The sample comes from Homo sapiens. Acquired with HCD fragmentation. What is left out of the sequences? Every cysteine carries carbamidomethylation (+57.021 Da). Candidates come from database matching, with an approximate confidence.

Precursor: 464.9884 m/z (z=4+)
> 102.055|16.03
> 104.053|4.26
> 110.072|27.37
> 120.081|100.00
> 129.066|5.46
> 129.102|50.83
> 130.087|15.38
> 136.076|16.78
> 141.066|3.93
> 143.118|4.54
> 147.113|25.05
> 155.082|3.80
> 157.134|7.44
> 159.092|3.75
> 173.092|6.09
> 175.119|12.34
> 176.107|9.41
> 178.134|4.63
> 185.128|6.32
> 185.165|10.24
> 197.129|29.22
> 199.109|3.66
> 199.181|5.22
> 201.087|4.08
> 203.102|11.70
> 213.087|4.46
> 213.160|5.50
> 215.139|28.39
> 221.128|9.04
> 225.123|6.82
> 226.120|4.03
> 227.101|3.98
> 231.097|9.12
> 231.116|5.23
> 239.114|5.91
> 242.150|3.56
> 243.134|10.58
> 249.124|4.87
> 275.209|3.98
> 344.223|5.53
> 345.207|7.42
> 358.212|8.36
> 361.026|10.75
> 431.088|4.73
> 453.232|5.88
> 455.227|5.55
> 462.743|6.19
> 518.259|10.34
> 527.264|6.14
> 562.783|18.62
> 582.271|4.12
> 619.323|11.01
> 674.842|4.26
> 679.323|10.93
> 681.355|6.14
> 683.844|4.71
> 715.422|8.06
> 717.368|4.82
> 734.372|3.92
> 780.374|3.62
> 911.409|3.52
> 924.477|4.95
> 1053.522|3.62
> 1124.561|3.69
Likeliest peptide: ELFTELAEDKENYKK, almost certain
Mods: none
Intensity explained: 64%
Bond coverage: 10 of 14
From protein: Heat shock protein HSP 90-alpha (HSP90AA1, P07900)
Location: 422-436
Observed mass: 1855.924 Da
Explained peaks: 102.06 = a_1 | 120.08 = imm(F) | 129.10 = y_1-18 | 130.09 = y_1-17 | 136.08 = imm(Y) | 147.11 = y_1 | 157.13 = internal LA-28 | 173.09 = internal AE-28 | 185.13 = internal LA | 201.09 = internal AE | 203.10 = internal TE-28 | 213.09 = internal TE-18 | 215.14 = a_2 | 221.13 = internal FT-28 | 225.12 = b_2-18 | 231.10 = internal TE | 243.13 = b_2 | 249.12 = internal FT | 275.21 = y_2 | 462.74 = y_7^2 | 518.26 = y_8-18^2 | 527.26 = y_8^2 | 562.78 = y_9^2 | 619.32 = y_10^2 | 674.84 = y_11-18^2 | 681.36 = y_5 | 683.84 = y_11^2 | 734.37 = y_12^2 | 924.48 = y_7 | 1053.52 = y_8 | 1124.56 = y_9